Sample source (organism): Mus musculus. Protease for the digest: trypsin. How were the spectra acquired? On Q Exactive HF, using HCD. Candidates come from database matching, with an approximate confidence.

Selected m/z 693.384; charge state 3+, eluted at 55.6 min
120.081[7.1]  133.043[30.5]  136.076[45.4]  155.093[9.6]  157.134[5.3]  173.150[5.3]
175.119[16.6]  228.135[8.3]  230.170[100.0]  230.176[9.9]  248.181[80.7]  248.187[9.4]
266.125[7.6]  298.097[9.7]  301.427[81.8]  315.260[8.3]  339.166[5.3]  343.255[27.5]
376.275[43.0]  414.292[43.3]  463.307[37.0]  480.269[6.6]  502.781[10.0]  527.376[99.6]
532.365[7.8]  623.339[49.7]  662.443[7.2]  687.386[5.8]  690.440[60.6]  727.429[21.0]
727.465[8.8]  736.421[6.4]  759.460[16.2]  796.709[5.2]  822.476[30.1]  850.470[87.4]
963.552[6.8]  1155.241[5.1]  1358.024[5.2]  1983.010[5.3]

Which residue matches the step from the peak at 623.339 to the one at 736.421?
Taking the difference yields 113.082, in agreement with leucine or isoleucine (L/I), residue mass 113.084.

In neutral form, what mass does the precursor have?
Subtract 1.00728 from the m/z and multiply the result by 3: 2077.130 Da.

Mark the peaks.
376.275 y1 +K(tmt)
463.307 y2 +S
623.339 y3 +C(cam)
736.421 y4 +I
963.552 y6 +LN
343.255 b1 +(tmt)-I
414.292 b2 +A
527.376 b3 +L
690.440 b4 +Y
850.470 b5 +C(cam)
315.260 a1
662.443 a4
822.476 a5
228.135 int LN
266.125 int HQ
298.097 int C(cam)H
133.043 immonium C(cam)
136.076 immonium Y
230.170 intact tag

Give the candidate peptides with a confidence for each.
#1 (tmt)-IALYC(cam)HQLNIC(cam)SK(tmt) (0.99)

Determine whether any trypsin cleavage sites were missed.
No missed cleavages.

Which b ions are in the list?
b1, b2, b3, b4 and b5.